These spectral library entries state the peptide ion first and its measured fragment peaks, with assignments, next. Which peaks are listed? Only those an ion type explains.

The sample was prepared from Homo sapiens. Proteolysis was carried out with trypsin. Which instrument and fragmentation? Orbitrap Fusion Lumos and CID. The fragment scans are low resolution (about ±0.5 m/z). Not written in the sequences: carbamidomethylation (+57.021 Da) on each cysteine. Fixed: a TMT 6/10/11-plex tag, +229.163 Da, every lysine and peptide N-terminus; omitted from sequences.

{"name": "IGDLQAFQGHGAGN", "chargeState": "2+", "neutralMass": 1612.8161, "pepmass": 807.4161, "mzs": [343.32,400.30,438.21,455.23,495.26,512.29,515.35,622.36,623.40,628.45,640.34,648.90,677.43,712.98,741.47,756.53,770.42,787.40,798.88,827.59,841.41,858.46,946.65,969.48,974.68,1081.56,1082.56,1099.56,1102.70,1141.64,1159.71,1271.64,1296.74], "intensities": [27,19,21,50,39,101,330,26,54,46,49,322,415,552,387,133,22,80,999,150,26,59,23,21,227,23,88,211,339,26,255,35,70], "assignment": ["b1","b2","y5-NH3","y5","y6-NH3","y6","b3","y7-H2O","y7-NH3","b4","y7","b10++","b11++","b12++","b13++","b5","y8-NH3","y8","prec-H2O++","b6","y9-NH3","y9","a7","y10-NH3","b7","y11-H2O","y11-NH3","y11","b8","b9-H2O","b9","y13","b10"]}
Confidence in the match: 0.99

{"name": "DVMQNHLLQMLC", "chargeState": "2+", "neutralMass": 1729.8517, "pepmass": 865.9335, "mzs": [292.11,423.23,477.79,533.30,534.33,551.21,575.30,590.89,646.41,654.90,703.40,720.44,777.02,799.47,817.51,936.45,954.55,1028.53,1067.61,1139.66,1180.69,1287.57,1308.81,1386.67], "intensities": [24,23,155,46,158,38,35,162,64,766,53,999,736,22,75,48,115,46,187,20,229,31,78,21], "assignment": ["y2","y3","b6++","y4-H2O","b7++ or y4-NH3","y4","b3","b8++","y5-H2O","b9++","b4","b10++","b11++","b5-H2O","b5","b6-H2O","b6","y8","b7","y9-NH3","b8","y10","b9","y11"]}
Confidence in the match: 0.99

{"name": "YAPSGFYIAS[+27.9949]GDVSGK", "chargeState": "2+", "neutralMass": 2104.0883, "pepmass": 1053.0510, "mzs": [365.29,376.31,393.30,433.29,436.32,464.37,520.37,619.45,620.26,648.46,705.49,791.43,821.50,824.55,852.47,856.90,888.49,906.59,977.58,978.48,987.55,1015.46,1044.16,1090.79,1128.61,1129.57,1199.74,1253.77,1254.70,1400.78,1440.76,1457.85,1486.76,1487.62,1544.76,1585.80,1641.90,1642.98,1672.83,1712.91,1729.91], "intensities": [90,77,153,95,107,341,110,469,30,44,77,92,39,90,190,83,38,224,358,49,83,202,68,150,279,39,118,290,47,59,57,93,521,40,63,110,999,132,74,319,39], "assignment": ["a1","y1","b1","y2","a2","b2","y3","y4","y4 13C","b4","b5","y6","y14++","a6","b6","y15++","y7-H2O","y7","y8","y8 13C","a7","b7","prec-H2O++","y9","b8","b8 13C","b9","y10","y10 13C","y11","y12-NH3","y12","b12","b12 13C","y13","b13","y14","y14 13C","b14","y15","b15"]}
Confidence in the match: 0.90

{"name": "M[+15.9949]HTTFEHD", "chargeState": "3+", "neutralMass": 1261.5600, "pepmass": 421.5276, "mzs": [377.27,400.38,415.60,496.84,514.26,547.16,648.29,749.34], "intensities": [100,370,999,28,49,40,51,29], "assignment": ["b1","y3","prec-H2O+++","b6++","b2","y4","y5","y6"]}
Confidence in the match: 0.99